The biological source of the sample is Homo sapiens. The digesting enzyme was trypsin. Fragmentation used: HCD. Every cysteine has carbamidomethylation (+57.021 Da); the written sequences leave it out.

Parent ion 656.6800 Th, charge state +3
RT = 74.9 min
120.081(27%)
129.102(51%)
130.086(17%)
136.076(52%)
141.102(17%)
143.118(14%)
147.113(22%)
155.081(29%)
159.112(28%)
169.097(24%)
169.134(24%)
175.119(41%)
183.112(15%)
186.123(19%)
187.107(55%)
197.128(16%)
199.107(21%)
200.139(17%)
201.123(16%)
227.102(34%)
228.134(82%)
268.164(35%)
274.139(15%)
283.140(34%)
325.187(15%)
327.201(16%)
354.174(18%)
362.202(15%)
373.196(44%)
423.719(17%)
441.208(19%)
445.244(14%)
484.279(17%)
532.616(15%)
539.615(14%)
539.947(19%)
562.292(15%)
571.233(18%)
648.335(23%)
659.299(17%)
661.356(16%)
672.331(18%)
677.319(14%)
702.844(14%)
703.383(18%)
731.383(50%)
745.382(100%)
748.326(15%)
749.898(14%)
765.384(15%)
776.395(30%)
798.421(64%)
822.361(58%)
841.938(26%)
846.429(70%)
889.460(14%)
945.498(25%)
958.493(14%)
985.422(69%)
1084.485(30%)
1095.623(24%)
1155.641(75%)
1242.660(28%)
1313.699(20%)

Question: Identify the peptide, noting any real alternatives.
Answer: VSVSPGQASPLVTPEESRK [high]

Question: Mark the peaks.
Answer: y1 +K (147.11), y5 (648.34), y6 +P (745.38), y6(2+) (373.20), y7 +T (846.43), y7(2+) (423.72), y8 +V (945.50), y10 +PL (1155.64), y11 +S (1242.66), y12 +A (1313.70), y14(2+) +GQ (749.90), y15(2+) +P (798.42), y16(2+) +S (841.94), b2 +VS (187.11), y1-H2O (129.10), y1-NH3 (130.09), b2-H2O (169.10), b3-H2O (268.16), a2 (159.11), SVS internal (274.14), PGQ internal (283.14), PGQA internal (354.17), PGQAS internal (441.21)